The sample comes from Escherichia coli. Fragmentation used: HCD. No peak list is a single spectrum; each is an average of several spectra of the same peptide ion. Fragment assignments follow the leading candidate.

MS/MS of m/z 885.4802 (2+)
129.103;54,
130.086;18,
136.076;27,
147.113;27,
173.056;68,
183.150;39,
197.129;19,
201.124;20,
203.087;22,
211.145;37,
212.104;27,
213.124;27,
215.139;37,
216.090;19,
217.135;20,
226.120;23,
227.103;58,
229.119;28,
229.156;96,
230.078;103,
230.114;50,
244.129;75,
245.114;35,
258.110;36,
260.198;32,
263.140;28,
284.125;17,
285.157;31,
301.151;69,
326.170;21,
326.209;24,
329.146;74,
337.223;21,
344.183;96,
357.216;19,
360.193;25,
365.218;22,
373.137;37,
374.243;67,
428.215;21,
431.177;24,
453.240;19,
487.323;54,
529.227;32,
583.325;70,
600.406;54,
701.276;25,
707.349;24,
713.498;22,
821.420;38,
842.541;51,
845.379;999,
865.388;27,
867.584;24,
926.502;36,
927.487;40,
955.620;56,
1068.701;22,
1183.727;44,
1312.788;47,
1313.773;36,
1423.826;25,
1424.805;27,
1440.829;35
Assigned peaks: 147.113: y1 +K, 260.198: y2 +L, 374.243: y3 +N, 487.323: y4 +L, 600.406: y5 +L, 713.498: y6 +I, 842.541: y7 +E, 955.620: y8 +L, 1068.701: y9 +I, 1183.727: y10 +D, 1312.788: y11 +E, 1440.829: y12 +Q, 129.103: y1-18, 130.086: y1-17, 357.216: y3-17, 1423.826: y12-17, 1313.773: y11 13C, 1424.805: y12-17 13C
Sequences that fit:
1) E(co2)GVQEDILEILLNLK: confident
Modifications: carboxylation on E1
From protein: DNA-directed RNA polymerase subunit alpha (rpoA, P0A7Z4)